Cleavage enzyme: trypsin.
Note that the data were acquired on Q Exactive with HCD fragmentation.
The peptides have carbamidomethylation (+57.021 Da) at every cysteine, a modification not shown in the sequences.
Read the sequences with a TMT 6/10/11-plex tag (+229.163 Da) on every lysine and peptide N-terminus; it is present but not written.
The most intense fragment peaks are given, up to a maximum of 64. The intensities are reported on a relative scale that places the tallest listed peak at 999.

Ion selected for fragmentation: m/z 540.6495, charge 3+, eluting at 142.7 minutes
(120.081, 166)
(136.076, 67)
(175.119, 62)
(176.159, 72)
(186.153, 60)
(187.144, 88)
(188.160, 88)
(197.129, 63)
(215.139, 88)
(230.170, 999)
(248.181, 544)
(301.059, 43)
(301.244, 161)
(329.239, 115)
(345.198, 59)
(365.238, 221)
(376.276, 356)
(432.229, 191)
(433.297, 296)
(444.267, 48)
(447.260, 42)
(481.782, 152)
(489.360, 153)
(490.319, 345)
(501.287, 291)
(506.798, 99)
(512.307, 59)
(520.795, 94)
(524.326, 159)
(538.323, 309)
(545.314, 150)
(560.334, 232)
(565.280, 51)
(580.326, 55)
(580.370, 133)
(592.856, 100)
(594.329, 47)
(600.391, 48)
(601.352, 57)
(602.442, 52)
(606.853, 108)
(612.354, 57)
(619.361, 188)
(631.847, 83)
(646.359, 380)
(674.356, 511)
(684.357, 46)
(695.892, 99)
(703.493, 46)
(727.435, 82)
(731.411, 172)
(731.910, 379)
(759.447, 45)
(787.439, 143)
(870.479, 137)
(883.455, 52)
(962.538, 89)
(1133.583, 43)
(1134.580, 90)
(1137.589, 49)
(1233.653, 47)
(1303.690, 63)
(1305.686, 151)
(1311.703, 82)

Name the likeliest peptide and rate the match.
  SDLEITLEGGK (0.90)

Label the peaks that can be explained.
cleaved tag (230.170); y1 (376.276); b2 (432.229); y2 (433.297); y3 (490.319); b3 (545.314); y4-18 (601.352); y4 (619.361); a4 (646.359); b4 (674.356); a5 (759.447); b5 (787.439); b6-18 (870.479)